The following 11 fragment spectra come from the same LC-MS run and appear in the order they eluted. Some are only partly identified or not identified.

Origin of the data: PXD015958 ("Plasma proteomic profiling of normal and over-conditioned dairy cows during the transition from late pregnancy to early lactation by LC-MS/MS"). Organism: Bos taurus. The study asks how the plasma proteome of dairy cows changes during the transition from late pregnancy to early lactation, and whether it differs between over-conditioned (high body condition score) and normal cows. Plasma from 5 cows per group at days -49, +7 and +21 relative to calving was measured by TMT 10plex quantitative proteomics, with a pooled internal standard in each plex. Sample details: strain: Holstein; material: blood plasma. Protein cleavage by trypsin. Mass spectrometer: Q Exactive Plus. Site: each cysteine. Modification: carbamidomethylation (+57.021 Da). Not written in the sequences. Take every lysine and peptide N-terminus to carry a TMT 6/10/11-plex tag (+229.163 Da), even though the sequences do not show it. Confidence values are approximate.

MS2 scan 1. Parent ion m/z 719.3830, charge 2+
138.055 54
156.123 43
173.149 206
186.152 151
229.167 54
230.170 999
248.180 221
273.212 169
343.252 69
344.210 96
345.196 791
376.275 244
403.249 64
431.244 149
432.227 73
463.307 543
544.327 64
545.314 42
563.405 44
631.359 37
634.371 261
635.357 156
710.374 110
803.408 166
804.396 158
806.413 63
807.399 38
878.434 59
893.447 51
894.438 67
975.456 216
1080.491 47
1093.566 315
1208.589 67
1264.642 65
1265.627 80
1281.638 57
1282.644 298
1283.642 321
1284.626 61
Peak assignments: y(1) +K at 376.275; y(2) +S at 463.307; y(4) +GN at 634.371; y(6) +GD at 806.413; y(7) +S at 893.447; y(9) +SL at 1093.566; b(1) +N[Deamidated] at 345.196; b(2) +S at 432.227; b(3) +L at 545.314; b(6) +SGD at 804.396; b(8) +GN at 975.456; prec-H2O++ at 710.374; whole tag at 230.170
Candidates, best first:
  N[Deamidated]SLSGDGNSK - low
  NSLSGDGN[Deamidated]SK - low
Same sequence; the site is what is uncertain.

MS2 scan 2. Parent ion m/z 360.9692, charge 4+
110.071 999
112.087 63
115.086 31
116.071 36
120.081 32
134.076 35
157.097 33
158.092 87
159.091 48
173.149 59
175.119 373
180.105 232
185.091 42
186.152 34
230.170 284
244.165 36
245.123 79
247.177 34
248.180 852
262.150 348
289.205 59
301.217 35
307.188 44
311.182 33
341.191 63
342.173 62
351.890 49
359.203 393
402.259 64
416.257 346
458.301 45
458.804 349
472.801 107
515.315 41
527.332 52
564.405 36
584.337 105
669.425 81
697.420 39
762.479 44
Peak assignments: y(1) +R at 175.119; y(2) +S at 262.150; y(3) +P at 359.203; y(3)++ at 180.105; y(1)-NH3 at 158.092; y(2)-NH3 at 245.123; y(3)-H2O at 341.191; y(3)-NH3 at 342.173; imm. R-NH3 at 112.087; whole tag at 230.170
Candidates, best first:
  QVLLNGVQPSR via the M+1 peak - very low

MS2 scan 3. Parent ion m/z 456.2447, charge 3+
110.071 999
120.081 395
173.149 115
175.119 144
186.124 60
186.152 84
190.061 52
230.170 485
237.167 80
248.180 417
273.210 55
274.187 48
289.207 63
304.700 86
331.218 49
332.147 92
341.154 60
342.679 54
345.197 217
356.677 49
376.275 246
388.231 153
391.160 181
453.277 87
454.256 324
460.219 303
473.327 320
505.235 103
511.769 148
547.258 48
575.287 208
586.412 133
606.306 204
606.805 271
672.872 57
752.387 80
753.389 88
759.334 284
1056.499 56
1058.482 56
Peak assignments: y(1) +K at 376.275; y(2) +P at 473.327; y(2)++ at 237.167; y(3) +L at 586.412; y(6)++ +SPD[Cation:Na] at 454.256; y(7)++ +D at 511.769; b(1) +D at 345.197; b(2) +D at 460.219; b(3) +S at 547.258; whole tag at 230.170
Candidates, best first:
  DDSPDLPK plus a sodium ion in place of a proton (+21.982 Da), site not determined - high

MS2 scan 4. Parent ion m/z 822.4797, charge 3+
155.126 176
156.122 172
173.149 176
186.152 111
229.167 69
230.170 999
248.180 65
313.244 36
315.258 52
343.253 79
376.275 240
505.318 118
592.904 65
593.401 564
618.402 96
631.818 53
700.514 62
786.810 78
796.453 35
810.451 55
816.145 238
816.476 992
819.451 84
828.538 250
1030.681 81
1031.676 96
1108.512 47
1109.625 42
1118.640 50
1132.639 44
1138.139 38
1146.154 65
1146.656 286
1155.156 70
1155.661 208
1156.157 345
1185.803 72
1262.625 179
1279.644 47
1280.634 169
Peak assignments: no assignments
Candidates, best first: none found

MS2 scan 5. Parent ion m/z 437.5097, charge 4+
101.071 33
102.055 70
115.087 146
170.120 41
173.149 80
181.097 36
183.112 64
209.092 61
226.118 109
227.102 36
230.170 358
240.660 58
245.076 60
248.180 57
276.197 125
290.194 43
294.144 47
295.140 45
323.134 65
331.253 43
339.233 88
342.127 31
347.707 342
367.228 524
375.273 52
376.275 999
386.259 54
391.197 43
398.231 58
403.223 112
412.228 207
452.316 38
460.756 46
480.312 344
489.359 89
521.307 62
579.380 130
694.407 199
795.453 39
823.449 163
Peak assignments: y(1) +K at 376.275; y(2) +I at 489.359; b(1) +H at 367.228; b(2) +L at 480.312; b(2)++ at 240.660; b(3) +V at 579.380; b(3)++ at 290.194; b(4) +D at 694.407; b(4)++ at 347.707; b(5) +E at 823.449; b(5)++ at 412.228; b(6)++ +P at 460.756; b(5)-H2O++ at 403.223; a(1) at 339.233; a(2) at 452.316; a(5) at 795.453; int. EP-H2O at 209.092; int. PQ at 226.118; int. EP at 227.102; int. DE at 245.076; int. PQN[Ammonia-loss] at 323.134; int. DEP at 342.127; imm. Q at 101.071; imm. E at 102.055; whole tag at 230.170
Candidates, best first:
  HLVDEPQN[Ammonia-loss]LIK - low
  HLVDEPQ[Ammonia-loss]NLIK - very low
Same sequence; the site is what is uncertain.

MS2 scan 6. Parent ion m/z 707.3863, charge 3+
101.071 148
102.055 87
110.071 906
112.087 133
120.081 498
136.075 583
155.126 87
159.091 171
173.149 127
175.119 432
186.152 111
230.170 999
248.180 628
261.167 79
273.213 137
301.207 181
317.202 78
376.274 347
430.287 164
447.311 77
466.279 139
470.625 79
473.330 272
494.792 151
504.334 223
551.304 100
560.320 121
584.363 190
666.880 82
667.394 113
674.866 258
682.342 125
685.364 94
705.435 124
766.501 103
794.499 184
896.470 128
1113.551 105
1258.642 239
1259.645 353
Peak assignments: y(1) +R at 175.119; b(1) +S at 317.202; b(2) +L at 430.287; b(4) +PG at 584.363; b(6) +PI at 794.499; b(7)++ +H at 466.279; b(8)++ +G at 494.792; y(9)-NH3 at 896.470; a(6) at 766.501; imm. H at 110.071; imm. R-NH3 at 112.087; whole tag at 230.170
Candidates, best first:
  SLPGPIHGM[Oxidation]ATPLAGIDAR via the M+1 peak - low
  SLPGPIHGMATP[Oxidation]LAGIDAR via the M+1 peak - very low
Same sequence; the site is what is uncertain.

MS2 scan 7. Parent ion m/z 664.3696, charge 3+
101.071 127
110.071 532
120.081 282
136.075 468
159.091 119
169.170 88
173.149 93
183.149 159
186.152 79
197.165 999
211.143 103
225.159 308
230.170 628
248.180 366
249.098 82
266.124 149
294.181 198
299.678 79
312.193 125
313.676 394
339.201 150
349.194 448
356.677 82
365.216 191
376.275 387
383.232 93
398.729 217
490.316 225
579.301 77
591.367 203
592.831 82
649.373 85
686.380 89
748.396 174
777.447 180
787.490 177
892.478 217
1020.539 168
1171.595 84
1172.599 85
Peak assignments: y(1) +K at 376.275; y(6) at 787.490; b(4) at 686.380; imm. Q at 101.071; imm. Y at 136.075; imm. W at 159.091; whole tag at 230.170
Candidates, best first:
  GVNWYQQVPGSGLK - very low

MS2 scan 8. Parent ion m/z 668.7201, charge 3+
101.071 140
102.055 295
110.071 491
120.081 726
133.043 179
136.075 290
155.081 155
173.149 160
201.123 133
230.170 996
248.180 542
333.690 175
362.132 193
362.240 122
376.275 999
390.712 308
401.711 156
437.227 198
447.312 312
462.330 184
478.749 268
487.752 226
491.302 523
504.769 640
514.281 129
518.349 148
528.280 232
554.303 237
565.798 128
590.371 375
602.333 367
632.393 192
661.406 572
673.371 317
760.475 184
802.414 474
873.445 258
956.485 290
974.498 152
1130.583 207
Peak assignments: y(1) +K at 376.275; y(2) +D at 491.302; y(3) +V at 590.371; y(4) +A at 661.406; y(5) +V at 760.475; b(4) at 602.333; b(5) +A at 673.371; b(6) +E at 802.414; b(7) +A at 873.445; b(8) +T at 974.498; b(10) +VG at 1130.583; b(8)-H2O at 956.485; imm. E at 102.055; whole tag at 230.170
Candidates, best first:
  VTGDAEATVGLVAVDK via the M+1 peak - very high
Mods: only the fixed ones | Order taken from the database: V1-D4, V9-G10

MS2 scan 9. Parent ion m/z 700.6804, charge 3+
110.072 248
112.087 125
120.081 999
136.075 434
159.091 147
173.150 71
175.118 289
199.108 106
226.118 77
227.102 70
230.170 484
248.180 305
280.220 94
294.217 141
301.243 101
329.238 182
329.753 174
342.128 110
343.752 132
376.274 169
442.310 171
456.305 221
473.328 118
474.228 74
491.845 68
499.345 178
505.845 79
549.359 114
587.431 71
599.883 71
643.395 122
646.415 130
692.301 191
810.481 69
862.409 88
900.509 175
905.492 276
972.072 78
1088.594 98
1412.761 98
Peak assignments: y(1) +R at 175.118; y(4) +SPD at 474.228; y(6) +SM at 692.301; y(8) +GI at 862.409; b(1) +V at 329.238; b(3) +VA at 499.345; b(5) +SG at 643.395; b(7) +FD at 905.492; a(1) at 301.243; imm. R-NH3 at 112.087; imm. F at 120.081; whole tag at 230.170
Candidates, best first:
  VVASGFDFAN[Deamidated]GISMSPDR - moderate

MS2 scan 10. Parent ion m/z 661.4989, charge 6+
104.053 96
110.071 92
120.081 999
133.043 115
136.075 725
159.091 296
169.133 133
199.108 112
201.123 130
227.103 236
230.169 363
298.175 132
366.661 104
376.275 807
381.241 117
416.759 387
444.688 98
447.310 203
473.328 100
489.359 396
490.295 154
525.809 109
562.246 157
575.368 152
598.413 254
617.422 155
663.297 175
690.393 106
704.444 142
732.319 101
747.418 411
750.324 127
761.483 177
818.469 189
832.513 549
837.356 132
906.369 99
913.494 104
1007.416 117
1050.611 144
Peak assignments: y(1) +K at 376.275; y(2) +L at 489.359; y(4) +GA at 617.422; y(5) +S at 704.444; b(3) +CGD at 562.246; b(4) +T at 663.297; b(5) +S at 750.324; b(6) +S at 837.356; b(5)-H2O at 732.319; b(7)-H2O at 906.369; b(8)-H2O at 1007.416; int. PVT at 298.175; imm. M at 104.053; imm. C(cam) at 133.043; imm. Y at 136.075; imm. W at 159.091; whole tag at 230.169
Candidates, best first:
  CGDTSSSTVTLGCLVSSYMPEPVTVTWNSGALK via the M+1 peak - moderate
  CGDTSSSTVTLGCLVSSYMPEPVTVTWN[Deamidated]SGALK - very low
A deamidated peptide is hard to tell from a heavier isotope of the unmodified one.

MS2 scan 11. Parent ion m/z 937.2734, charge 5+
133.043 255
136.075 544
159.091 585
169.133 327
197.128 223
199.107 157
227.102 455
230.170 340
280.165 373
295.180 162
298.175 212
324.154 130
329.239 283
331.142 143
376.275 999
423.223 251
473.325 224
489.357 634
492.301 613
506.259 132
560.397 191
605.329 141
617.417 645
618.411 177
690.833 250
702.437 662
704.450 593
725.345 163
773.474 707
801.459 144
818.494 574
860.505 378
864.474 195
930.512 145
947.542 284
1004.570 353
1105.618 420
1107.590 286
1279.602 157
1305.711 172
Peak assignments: y(1) +K at 376.275; y(2) +L at 489.357; y(3) +A at 560.397; y(4) +G at 617.417; y(5) +S at 704.450; y(6) +N at 818.494; y(7) +W at 1004.570; y(8) +T at 1105.618; y(14)++ at 864.474; y(6)-NH3 at 801.459; int. PV-CO at 169.133; int. PV at 197.128; int. PE-CO at 199.107; int. PE at 227.102; int. PVT-H2O at 280.165; int. PVT at 298.175; int. PEP at 324.154; int. LGC at 331.142; int. PEPV at 423.223; imm. C(cam) at 133.043; imm. Y at 136.075; imm. W at 159.091; whole tag at 230.170
Candidates, best first:
  LSSCCGDKSSSTVTLGCLVSSYM[Oxidation]PEPVTVTWNSGALK - moderate